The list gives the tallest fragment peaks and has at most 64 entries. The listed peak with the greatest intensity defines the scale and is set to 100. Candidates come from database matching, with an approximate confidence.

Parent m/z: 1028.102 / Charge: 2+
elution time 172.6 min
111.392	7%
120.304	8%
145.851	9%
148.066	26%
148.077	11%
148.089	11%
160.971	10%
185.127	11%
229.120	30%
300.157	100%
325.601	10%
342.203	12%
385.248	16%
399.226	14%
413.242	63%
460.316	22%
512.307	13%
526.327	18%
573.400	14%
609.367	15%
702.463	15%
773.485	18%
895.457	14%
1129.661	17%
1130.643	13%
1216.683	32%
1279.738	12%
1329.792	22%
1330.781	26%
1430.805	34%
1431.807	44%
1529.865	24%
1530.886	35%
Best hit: IDALLVTLSNLEAEISLLK (prob. 99%)
Modifications: none | Formula: C93H163N21O30 | Calculated mass: 2054.1875 Da | Backbone bonds with an ion: 9 of 18 | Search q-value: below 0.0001
Peak annotations:
  300.157 b(3)
  413.242 b(4)
  1216.683 y(11)
  229.120 b(2)
  460.316 y(4)
  773.485 y(7)
  526.327 b(5)
  1129.661 y(10)
  385.248 a(4)
  573.400 y(5)

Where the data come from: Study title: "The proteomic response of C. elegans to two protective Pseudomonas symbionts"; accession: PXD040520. The sample under study is from Caenorhabditis elegans. Digestion of the proteins employed trypsin. Tandem mass spectra were obtained on Orbitrap Fusion Lumos by means of HCD fragmentation.